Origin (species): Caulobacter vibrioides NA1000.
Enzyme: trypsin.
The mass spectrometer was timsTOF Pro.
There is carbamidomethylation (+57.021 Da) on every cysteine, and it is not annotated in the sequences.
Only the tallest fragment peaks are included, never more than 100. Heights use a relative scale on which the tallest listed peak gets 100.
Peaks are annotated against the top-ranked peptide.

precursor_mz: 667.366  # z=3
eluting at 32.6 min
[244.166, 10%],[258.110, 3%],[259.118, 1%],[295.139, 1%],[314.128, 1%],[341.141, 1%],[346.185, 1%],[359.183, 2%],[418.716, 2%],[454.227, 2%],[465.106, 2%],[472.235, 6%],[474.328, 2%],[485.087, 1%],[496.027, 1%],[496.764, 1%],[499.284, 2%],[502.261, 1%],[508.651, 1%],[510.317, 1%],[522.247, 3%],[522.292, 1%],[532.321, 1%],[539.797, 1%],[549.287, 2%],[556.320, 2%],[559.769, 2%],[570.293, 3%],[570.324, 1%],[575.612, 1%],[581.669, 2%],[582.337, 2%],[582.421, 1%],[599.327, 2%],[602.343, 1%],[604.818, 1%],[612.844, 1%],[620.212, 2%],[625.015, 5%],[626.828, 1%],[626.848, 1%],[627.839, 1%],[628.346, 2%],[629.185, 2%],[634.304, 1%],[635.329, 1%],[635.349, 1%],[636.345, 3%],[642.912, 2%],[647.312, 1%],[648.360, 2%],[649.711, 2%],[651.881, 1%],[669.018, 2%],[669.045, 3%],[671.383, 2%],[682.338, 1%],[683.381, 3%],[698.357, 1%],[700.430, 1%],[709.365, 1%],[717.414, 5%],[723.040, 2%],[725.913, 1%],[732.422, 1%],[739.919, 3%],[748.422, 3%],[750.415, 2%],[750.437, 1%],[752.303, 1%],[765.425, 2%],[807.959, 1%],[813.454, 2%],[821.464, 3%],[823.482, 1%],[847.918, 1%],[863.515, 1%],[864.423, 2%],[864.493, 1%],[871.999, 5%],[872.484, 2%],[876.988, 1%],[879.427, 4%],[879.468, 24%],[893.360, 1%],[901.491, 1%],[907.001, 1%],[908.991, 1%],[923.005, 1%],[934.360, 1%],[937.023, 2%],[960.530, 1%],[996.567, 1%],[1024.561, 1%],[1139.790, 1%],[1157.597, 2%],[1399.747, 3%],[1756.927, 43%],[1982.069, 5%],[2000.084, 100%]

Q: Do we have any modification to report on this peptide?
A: No, there is none to report.

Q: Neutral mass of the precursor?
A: The m/z less the proton mass (1.00728), all multiplied by 3, is 1999.076 Da.

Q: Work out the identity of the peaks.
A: y2 at 244.17; y4 at 522.25; y5 at 635.35; y6 at 748.42; y15²⁺ at 872.00; y15³⁺ at 581.67; y17³⁺ at 648.36; b3 at 258.11; b5 at 472.24; b10 at 1024.56; b11²⁺ at 570.29; b12²⁺ at 626.83; b13²⁺ at 683.38; b14²⁺ at 739.92; b15²⁺ at 821.46; b16 at 1756.93; b4-H2O at 341.14; b5-H2O at 454.23; parent at 2000.08

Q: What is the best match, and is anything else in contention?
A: GAETLKRPNGDLLIYDPK (firm, 99%)